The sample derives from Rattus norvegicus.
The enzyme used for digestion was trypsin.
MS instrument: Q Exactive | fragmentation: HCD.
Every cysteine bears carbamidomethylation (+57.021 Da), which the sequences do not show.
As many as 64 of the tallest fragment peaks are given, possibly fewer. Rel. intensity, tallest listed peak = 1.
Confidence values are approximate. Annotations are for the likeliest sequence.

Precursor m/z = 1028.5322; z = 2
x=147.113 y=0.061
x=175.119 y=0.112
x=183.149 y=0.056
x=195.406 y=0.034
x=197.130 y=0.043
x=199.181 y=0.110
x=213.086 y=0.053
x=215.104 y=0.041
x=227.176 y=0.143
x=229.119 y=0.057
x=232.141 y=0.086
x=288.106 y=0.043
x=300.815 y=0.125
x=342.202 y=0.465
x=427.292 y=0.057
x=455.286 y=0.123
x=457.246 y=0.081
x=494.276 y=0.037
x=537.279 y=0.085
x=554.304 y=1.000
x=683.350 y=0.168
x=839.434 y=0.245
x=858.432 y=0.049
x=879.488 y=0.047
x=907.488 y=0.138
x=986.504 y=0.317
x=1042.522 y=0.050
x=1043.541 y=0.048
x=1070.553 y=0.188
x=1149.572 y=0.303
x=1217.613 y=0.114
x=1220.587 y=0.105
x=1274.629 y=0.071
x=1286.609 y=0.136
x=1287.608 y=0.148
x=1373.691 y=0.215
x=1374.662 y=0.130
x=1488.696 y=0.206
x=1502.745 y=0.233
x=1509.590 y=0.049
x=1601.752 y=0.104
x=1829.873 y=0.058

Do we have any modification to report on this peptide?
Nope.

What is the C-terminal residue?
R = arginine.

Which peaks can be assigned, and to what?
y1 (175.119), y2 (232.141), y4 (457.246), y5 (554.304), y6 (683.350), y8 (839.434), y9 (986.504), y10 (1149.572), y11 (1286.609), y13 (1488.696), y14 (1601.752), y16 (1829.873), b2 (227.176), b3 (342.202), b4 (455.286), b8 (907.488), b9 (1070.553), b10 (1217.613), b11 (1274.629), b12 (1373.691), b13 (1502.745), y5-NH3 (537.279), a2 (199.181), a4 (427.292), a8 (879.488), internal ID (229.119), y11 M+1 (1287.608)

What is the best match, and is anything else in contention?
LIDLLDSHYFGVEPPQGR
Assignment confidence: 0.99
Competing matches: none

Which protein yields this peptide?
2-oxo-4-hydroxy-4-carboxy-5-ureidoimidazoline decarboxylase (Urad, M0RCU5), residues 162 to 179.